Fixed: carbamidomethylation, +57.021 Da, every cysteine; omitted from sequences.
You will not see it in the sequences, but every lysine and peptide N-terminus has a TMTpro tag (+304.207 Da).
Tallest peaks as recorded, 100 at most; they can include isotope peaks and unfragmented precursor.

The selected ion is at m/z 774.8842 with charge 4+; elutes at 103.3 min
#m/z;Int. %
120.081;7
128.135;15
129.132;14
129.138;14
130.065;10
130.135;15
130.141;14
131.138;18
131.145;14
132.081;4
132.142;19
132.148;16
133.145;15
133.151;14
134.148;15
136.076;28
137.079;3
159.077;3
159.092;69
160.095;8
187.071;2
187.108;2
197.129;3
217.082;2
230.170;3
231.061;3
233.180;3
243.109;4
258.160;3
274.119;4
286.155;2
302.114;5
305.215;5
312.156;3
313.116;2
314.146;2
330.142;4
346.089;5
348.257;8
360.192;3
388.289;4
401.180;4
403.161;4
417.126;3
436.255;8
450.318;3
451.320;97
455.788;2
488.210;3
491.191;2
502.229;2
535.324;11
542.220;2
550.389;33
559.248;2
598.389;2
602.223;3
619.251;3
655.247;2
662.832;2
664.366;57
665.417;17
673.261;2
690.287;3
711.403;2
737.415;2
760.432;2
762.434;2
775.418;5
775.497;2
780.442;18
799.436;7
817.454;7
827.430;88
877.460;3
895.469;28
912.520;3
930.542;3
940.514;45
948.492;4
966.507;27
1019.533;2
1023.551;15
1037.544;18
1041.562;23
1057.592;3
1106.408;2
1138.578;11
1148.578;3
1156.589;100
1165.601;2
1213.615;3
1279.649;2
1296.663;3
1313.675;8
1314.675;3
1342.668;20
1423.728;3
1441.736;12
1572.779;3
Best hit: MVEYLTDWVMGTSNQAADDDVK [99%]
Elemental formula: C122[13C]14H212N28[15N]4O45S2; Monoisotopic mass: 3095.5077 Da; Bond coverage: 19 of 21; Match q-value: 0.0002; Organism: Rattus norvegicus; Order not fixed by the main ion series: G11-S13
Peak labels:
tag reporter	128.135
tag reporter	129.132
tag reporter	129.138
tag reporter	130.135
tag reporter	130.141
tag reporter	131.138
tag reporter	131.145
tag reporter	132.142
tag reporter	132.148
tag reporter	133.145
tag reporter	133.151
tag reporter	134.148
imm. Y	136.076
imm. Y+i	137.079
GT internal	159.077
imm. W	159.092
imm. W+i	160.095
AD internal	187.071
TD internal	217.082
DD internal	231.061
NQ internal	243.109
WV-28 internal	258.160
DW-28 internal	274.119
WV internal	286.155
DW internal	302.114
cleaved tag	305.215
NQA internal	314.146
SNQ internal	330.142
DDD internal	346.089
DWV internal	401.180
TDW internal	403.161
ADDD internal	417.126
b1	436.255
y1	451.320
TDWV internal	502.229
b2	535.324
y2	550.389
b3	664.366
y3	665.417
y4-18	762.434
y4	780.442
a4	799.436
b4	827.430
y5-18	877.460
y5	895.469
a5	912.520
b5	940.514
y6-18	948.492
y6	966.507
y7-18	1019.533
b6-18	1023.551
y7	1037.544
b6	1041.562
b7-18	1138.578
y8-17	1148.578
b7	1156.589
y8	1165.601
y9	1279.649
a8	1314.675
b8	1342.668
b9-18	1423.728
b9	1441.736
b10	1572.779

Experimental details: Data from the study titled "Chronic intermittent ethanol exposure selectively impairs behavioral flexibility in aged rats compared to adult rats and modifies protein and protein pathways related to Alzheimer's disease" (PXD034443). The sample comes from Rattus norvegicus. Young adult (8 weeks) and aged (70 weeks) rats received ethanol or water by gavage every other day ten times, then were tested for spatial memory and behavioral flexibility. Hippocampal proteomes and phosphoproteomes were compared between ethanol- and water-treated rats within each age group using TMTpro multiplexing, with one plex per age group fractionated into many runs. Sample details: material: hippocampus; time: aged (70 weeks old at start); tmt mix: ethanol gavage and water gavage rats; fraction: 9. The digest was prepared with trypsin. Mass spectrometer used: Q Exactive HF.